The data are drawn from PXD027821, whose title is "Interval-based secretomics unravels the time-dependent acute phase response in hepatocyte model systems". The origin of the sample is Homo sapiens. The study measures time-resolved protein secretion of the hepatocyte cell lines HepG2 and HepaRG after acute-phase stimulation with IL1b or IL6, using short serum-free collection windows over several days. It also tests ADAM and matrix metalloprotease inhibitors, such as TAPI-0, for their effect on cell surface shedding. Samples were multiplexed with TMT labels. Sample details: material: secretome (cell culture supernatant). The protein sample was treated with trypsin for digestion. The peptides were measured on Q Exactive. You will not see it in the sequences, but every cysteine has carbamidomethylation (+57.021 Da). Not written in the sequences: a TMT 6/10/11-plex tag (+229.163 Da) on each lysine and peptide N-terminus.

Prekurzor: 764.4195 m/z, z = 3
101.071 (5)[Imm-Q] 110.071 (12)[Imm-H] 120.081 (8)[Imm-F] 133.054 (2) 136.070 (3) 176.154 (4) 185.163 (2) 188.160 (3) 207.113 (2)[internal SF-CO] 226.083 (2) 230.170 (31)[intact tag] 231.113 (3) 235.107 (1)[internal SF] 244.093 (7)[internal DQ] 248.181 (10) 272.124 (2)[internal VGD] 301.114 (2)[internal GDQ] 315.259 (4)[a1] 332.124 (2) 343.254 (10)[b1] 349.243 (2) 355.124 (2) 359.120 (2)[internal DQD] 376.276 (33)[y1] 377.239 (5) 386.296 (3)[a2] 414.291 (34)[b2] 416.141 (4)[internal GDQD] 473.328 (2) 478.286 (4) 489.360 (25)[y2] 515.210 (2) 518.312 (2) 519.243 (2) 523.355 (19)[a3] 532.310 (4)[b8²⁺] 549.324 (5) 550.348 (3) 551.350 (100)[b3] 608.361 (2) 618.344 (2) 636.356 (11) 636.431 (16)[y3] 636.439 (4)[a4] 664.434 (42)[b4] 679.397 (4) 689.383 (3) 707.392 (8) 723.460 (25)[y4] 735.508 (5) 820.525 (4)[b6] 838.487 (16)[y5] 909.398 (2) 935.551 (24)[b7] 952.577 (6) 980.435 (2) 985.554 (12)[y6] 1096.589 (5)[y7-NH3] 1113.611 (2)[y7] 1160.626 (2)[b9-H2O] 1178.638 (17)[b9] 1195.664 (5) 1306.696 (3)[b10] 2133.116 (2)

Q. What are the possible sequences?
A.
#1 LAHLVGDQDQFDSFLK 99%

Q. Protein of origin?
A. Aminopeptidase B (RNPEP, Q9H4A4), residues 424 to 439.